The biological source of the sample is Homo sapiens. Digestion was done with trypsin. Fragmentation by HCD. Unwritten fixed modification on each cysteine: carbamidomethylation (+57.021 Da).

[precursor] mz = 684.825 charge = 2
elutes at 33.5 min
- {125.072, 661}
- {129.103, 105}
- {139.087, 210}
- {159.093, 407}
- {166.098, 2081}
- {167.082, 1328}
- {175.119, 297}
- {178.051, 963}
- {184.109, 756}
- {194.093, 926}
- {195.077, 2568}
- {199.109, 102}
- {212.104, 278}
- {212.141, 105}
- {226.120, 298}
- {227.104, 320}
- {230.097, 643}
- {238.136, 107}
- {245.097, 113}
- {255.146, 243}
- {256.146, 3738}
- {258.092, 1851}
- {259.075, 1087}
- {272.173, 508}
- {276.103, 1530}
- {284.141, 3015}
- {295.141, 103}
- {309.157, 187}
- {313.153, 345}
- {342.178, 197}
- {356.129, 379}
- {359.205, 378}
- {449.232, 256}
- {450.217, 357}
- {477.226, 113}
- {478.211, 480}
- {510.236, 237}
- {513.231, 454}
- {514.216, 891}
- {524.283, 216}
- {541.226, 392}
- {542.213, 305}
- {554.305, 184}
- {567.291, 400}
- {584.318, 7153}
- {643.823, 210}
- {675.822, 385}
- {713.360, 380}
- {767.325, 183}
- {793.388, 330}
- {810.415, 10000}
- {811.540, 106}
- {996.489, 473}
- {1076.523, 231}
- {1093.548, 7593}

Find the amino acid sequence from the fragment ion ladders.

A precursor at m/z 684.825 with charge 2+ means a neutral mass of 1367.635 Da.

In the y series, reading runs from the C-terminus and begins at water plus a proton (19.018):
y1 175.119: +156.101 = R
y2 272.173: +97.054 = P
y3 359.205: +87.032 = S
y5 584.318: +225.113 = a gap, perhaps P + Q
y6 713.360: +129.042 = E
y7 810.415: +97.055 = P
y8 996.489: +186.074 = W
y9 1093.548: +97.059 = P
The last y ion falls 275.09 short of MH+, which corresponds to a gap, perhaps M(+15.99) + Q

So far the sequence reads [gap 275.09]PWPE[gap 225.113]SPR, with masses in place of the unread parts.

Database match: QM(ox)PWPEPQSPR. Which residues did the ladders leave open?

275.09 Da is QM(ox), whose residues add up to 275.094.
225.113 Da is PQ, whose residues add up to 225.111.
Calculated mass 1367.629 Da; observed 1367.635 Da.

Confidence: 99%
Fragment assignments: {"175.119": "y1", "272.173": "y2", "359.205": "y3", "584.318": "y5", "713.360": "y6", "810.415": "y7", "996.489": "y8", "1093.548": "y9", "276.103": "b2", "255.146": "y2-NH3", "342.178": "y3-NH3", "567.291": "y5-NH3", "793.388": "y7-NH3", "1076.523": "y9-NH3", "212.104": "b2-CH4SO", "258.092": "b2-H2O", "259.075": "b2-NH3", "309.157": "b3-CH4SO", "356.129": "b3-NH3", "541.226": "b4-H2O", "542.213": "b4-NH3", "767.325": "b6-H2O", "675.822": "prec-H2O++", "199.109": "int(PE-CO)", "226.120": "int(PQ)", "227.104": "int(PE)", "245.097": "int(M(ox)P)", "256.146": "int(PW-CO)", "284.141": "int(PW)", "295.141": "int(PQS-H2O)", "313.153": "int(PQS)", "510.236": "int(PWPE)", "159.093": "imm W"}